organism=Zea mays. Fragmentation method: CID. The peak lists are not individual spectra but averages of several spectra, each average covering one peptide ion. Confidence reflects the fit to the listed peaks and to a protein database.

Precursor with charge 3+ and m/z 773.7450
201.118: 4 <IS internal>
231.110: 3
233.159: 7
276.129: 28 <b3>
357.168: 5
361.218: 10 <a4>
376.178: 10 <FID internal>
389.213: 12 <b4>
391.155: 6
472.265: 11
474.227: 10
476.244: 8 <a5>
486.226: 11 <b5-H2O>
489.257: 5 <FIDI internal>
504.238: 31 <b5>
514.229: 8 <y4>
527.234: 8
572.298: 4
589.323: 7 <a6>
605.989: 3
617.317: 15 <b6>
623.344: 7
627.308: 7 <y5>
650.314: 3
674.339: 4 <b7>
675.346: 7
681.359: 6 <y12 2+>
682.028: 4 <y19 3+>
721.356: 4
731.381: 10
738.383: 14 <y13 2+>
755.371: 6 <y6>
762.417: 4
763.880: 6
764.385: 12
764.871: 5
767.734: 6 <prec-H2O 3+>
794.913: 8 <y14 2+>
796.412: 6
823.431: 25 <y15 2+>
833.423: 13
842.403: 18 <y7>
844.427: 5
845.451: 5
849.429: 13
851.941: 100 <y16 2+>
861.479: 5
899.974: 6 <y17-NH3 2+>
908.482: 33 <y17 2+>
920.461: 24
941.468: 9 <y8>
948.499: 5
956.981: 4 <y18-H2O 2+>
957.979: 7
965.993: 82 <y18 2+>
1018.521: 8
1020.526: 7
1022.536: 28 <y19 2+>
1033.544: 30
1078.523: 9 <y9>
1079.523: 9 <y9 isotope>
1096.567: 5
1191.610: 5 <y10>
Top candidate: GAFIDIGGINGLLHVSQISHDR (confident)
Formula: C102H163N31O31